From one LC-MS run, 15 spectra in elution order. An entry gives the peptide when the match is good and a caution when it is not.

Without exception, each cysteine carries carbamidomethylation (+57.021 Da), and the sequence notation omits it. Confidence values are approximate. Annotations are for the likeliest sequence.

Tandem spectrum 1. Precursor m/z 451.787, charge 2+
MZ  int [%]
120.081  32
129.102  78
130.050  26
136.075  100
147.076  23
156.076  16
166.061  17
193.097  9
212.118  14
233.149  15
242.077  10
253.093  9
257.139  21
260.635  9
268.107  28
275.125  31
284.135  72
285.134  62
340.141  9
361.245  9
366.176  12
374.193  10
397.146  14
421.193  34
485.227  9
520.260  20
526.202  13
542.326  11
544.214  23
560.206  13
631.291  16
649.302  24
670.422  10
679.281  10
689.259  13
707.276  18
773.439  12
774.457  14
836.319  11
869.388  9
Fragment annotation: 233.149 -> y2 +TI, 361.245 -> y3 +K, 774.457 -> y7, 542.326 -> b5, 670.422 -> b6 +K
Plausible peptides:
- KNVTVKTI (confidence 0.80)
- KVLNSKTI (confidence 0.10)

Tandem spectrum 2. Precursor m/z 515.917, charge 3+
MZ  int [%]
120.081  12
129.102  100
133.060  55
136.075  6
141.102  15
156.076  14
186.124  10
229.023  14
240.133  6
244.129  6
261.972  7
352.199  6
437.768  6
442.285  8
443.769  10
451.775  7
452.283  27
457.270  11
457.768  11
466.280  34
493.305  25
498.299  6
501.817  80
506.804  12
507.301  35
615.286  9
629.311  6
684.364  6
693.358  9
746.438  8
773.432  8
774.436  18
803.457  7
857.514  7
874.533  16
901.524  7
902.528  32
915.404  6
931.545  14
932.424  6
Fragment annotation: 133.060 -> y1 +N, 244.129 -> b2 +KD, 915.404 -> b8, 615.286 -> b11++ +KAD
Plausible peptides:
- KDLDNAEEKADALN (confidence 0.90)
Explained intensity: 11% | Organism: Homo sapiens

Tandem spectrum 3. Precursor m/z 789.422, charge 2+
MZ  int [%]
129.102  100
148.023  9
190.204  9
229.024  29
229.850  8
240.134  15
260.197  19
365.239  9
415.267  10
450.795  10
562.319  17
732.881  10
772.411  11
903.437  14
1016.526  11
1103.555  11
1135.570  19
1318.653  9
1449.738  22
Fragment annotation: 260.197 -> y2 +KI, 562.319 -> y5 +SSQ, 1135.570 -> y10, 1449.738 -> y13 +SNI, 903.437 -> b8, 1016.526 -> b9 +I, 1103.555 -> b10 +S, 1318.653 -> b12 +SQ
Plausible peptides:
- KSNIEETTISSQKI (confidence 0.90)
Explained intensity: 36% | Organism: Homo sapiens

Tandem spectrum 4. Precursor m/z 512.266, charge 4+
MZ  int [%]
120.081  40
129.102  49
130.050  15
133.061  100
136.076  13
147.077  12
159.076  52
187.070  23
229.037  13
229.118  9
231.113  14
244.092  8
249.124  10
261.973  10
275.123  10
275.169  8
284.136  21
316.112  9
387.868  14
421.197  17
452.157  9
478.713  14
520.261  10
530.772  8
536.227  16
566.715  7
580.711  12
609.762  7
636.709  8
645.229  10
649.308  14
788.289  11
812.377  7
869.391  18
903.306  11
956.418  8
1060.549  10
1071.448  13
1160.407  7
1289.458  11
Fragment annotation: 147.077 -> y1 +Q, 275.169 -> y2 +K, 1060.549 -> b9, 530.772 -> b9++, 130.050 -> y1-NH3, 120.081 -> F immonium
Plausible peptides:
- KLDEKNNAFPCQVNIKQ (confidence 0.60)
- something unlisted (confidence 0.40)

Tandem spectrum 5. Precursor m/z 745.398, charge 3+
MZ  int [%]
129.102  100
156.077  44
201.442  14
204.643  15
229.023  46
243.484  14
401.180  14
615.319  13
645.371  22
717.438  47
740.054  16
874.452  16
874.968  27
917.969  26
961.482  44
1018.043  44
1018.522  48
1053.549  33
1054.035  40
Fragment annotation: 156.077 -> y1 +H, 401.180 -> y4 +TGS, 874.452 -> y16++, 917.969 -> y17++ +S, 961.482 -> y18++ +S, 1018.043 -> y19++ +I, 1053.549 -> y20++ +A
Plausible peptides:
- KAISSPTVSRLTDTTKFTGSH (confidence 0.90)
Explained intensity: 36% | Organism: Homo sapiens

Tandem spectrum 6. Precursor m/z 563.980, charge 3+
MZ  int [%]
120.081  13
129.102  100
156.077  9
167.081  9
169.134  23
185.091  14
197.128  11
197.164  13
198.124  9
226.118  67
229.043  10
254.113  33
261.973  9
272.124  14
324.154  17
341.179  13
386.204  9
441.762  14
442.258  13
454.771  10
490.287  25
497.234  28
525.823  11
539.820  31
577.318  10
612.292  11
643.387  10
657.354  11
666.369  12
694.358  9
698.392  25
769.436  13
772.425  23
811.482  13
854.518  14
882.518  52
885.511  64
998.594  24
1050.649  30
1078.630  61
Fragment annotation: 341.179 -> y3 +PQP, 612.292 -> y6 +PSS, 698.392 -> b7, 811.482 -> b8 +L, 882.518 -> b9 +A, 441.762 -> b9++, 490.287 -> b10++ +P, 1078.630 -> b11 +V, 539.820 -> b11++, 226.118 -> y2-H2O, 324.154 -> y3-NH3, 497.234 -> y5-H2O, 772.425 -> y16-H2O++, 666.369 -> b14-H2O++, 854.518 -> a9, 254.113 -> int(PSS-H2O), 272.124 -> int(PSS)
Plausible peptides:
- KRALGGDLAPVPSSPQP (confidence 0.90)
Explained intensity: 51% | Organism: Homo sapiens

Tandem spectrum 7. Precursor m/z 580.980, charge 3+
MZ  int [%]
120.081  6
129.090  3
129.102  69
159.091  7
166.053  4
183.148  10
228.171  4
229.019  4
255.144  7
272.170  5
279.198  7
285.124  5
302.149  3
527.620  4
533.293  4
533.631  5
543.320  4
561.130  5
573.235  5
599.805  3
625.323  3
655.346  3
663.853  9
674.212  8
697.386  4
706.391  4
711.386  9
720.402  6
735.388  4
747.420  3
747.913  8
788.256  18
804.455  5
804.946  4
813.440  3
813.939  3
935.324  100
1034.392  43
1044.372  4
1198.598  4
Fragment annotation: 302.149 -> y2 +WP, 543.320 -> y4 +KI, 272.170 -> y4++, 1198.598 -> b10, 599.805 -> b10++, 663.853 -> b11++ +K, 720.402 -> b12++ +I, 813.440 -> b13++ +W, 533.293 -> b9-H2O++, 655.346 -> b11-NH3++, 711.386 -> b12-H2O++, 159.091 -> W immonium, 813.939 -> b13++ isotope
Plausible peptides:
- KGEIEQERIDKIWP (confidence 0.90)
Explained intensity: 16%

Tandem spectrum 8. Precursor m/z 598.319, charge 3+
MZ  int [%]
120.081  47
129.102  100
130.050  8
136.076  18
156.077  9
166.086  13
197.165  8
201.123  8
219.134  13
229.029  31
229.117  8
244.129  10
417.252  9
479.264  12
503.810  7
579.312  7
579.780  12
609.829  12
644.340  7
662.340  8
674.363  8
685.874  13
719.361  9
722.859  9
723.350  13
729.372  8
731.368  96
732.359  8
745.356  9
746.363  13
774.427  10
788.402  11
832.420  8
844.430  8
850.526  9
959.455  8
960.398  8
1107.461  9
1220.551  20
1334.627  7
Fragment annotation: 219.134 -> y2 +LS, 832.420 -> y7, 609.829 -> b10++, 731.368 -> b12++ +QD, 201.123 -> y2-H2O, 722.859 -> b12-NH3++, 120.081 -> F immonium
Plausible peptides:
- KILFSSREEQQDILS (confidence 0.90)
Explained intensity: 31% | Organism: Homo sapiens

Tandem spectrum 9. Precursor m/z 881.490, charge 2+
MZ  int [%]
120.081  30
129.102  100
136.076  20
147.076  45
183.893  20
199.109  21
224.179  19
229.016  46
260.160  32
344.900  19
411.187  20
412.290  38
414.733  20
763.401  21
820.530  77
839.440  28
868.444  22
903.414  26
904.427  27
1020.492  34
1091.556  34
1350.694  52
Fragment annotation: 147.076 -> y1 +Q, 260.160 -> y2 +L, 1350.694 -> y12, 412.290 -> b4, 820.530 -> b8, 224.179 -> b2-H2O
Plausible peptides:
- KLGLPPLTPEQQEALQ (confidence 0.90)
Explained intensity: 35% | Organism: Homo sapiens

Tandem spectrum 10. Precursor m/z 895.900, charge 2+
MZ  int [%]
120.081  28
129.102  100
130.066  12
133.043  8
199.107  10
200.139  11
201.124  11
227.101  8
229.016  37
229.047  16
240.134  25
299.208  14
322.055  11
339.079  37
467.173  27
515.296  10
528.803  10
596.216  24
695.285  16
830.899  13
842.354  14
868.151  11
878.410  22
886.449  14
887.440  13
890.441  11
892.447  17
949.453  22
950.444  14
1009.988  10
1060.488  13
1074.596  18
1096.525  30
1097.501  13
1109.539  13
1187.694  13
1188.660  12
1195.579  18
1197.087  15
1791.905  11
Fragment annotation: 339.079 -> y2 +CC, 467.173 -> y3 +K, 596.216 -> y4 +E, 695.285 -> y5 +V, 842.354 -> y6 +F, 200.139 -> b2 +KA, 299.208 -> b3 +V, 878.410 -> b8, 949.453 -> b9 +A, 1195.579 -> b11 +FV, 120.081 -> F immonium, 133.043 -> C(cam) immonium
Plausible peptides:
- KAVMDDFAAFVEKCC (confidence 0.99)
Explained intensity: 33% | Organism: Homo sapiens

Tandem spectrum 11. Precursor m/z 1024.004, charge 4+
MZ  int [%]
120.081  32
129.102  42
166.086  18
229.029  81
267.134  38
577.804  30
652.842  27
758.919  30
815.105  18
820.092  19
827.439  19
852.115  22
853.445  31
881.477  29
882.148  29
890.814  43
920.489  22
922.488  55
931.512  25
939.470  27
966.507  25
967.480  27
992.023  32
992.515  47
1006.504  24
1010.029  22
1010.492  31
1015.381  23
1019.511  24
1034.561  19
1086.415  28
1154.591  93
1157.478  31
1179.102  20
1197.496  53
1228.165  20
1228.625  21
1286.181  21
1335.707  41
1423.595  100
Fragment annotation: 166.086 -> y1 +F, 267.134 -> y2 +T, 1197.496 -> y12, 1423.595 -> y14 +PE, 920.489 -> b9, 1154.591 -> b11 +PH, 577.804 -> b11++, 922.488 -> b18++, 820.092 -> b23+++, 1286.181 -> b24++ +L, 1335.707 -> b25++ +V, 890.814 -> b25+++, 1034.561 -> b20-NH3++, 1019.511 -> p-H2O++++, 120.081 -> F immonium
Plausible peptides:
- KSPPDQPAVPHPPPSTPIKLEEDLVPEPTTGDDSDAATF (confidence 0.60)
- something unlisted (confidence 0.40)

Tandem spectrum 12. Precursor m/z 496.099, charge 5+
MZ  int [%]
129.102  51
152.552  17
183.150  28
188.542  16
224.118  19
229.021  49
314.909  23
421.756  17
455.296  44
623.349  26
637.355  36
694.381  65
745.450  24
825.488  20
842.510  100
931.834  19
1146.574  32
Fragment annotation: 745.450 -> y6, 842.510 -> y7 +P, 421.756 -> y7++, 455.296 -> b4, 825.488 -> y7-NH3
Plausible peptides:
- KVNIVPLIAKADCLVPSEIRKL (confidence 0.60)
- something unlisted (confidence 0.40)

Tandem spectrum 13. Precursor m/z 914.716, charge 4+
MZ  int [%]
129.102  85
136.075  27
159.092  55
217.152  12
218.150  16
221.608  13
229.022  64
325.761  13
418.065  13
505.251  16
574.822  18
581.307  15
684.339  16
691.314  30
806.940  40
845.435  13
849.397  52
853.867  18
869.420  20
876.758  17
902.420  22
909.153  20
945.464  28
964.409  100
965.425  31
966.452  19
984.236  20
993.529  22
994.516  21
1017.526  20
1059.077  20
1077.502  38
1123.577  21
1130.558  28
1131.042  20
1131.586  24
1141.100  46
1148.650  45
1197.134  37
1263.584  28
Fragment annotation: 505.251 -> y4, 691.314 -> y6 +GE, 849.397 -> y8 +GT, 964.409 -> y9 +D, 1077.502 -> y10 +I, 1263.584 -> y11 +W, 1148.650 -> b10, 574.822 -> b10++, 993.529 -> b18++, 1059.077 -> b19++ +M, 1197.134 -> b21++ +YI, 1131.586 -> b20-H2O++, 136.075 -> Y immonium, 159.092 -> W immonium
Plausible peptides:
- KGIKQVYMSLPQGEKVQAMYIWIDGTGEGLRC (confidence 0.90)
Explained intensity: 44% | Organism: Homo sapiens

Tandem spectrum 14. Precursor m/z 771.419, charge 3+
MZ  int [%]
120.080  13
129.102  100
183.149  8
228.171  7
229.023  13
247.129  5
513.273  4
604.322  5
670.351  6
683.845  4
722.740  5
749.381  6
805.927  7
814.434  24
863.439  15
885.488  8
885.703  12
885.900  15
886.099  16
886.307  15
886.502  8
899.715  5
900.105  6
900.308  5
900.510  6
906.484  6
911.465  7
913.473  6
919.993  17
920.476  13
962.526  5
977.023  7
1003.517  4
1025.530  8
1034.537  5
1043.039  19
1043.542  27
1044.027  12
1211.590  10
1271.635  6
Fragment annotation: 247.129 -> y2 +LD, 1271.635 -> y12, 1043.039 -> y18++, 228.171 -> b2 +KV, 977.023 -> b17++, 1034.537 -> y18-NH3++, 120.080 -> F immonium, 1043.542 -> y18++ isotope
Plausible peptides:
- KVPWNRLFPNADSKALDLLD (confidence 0.60)
- something unlisted (confidence 0.40)

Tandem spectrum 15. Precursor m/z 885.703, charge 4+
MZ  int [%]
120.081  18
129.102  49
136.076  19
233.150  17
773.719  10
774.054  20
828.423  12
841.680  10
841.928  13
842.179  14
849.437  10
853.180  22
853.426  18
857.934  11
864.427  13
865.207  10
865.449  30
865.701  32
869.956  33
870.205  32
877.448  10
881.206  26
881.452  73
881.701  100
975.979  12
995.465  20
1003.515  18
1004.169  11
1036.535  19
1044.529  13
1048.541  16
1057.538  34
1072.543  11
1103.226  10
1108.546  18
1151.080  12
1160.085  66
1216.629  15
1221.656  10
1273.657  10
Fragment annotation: 233.150 -> y2 +TL, 1160.085 -> y21++, 773.719 -> y21+++, 1216.629 -> y22++ +L, 864.427 -> b7, 995.465 -> b8 +M, 1108.546 -> b9 +I, 1221.656 -> b10 +L, 881.452 -> b16++, 1057.538 -> b28+++, 1103.226 -> b29+++ +H, 1151.080 -> y21-H2O++, 881.206 -> p-H2O++++, 120.081 -> F immonium, 136.076 -> Y immonium, 774.054 -> y21+++ isotope
Plausible peptides:
- KLAM[+15.9949]QEFMILPVGAESFRDAMRLGAEVYHTL (confidence 0.55)
- something unlisted (confidence 0.45)

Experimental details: Biological source: Homo sapiens. Sample details: material: frontal cortex; clinical group: Alzheimer's disease. The sample was digested using Lys-N. Run on Orbitrap Eclipse, fragmented with HCD.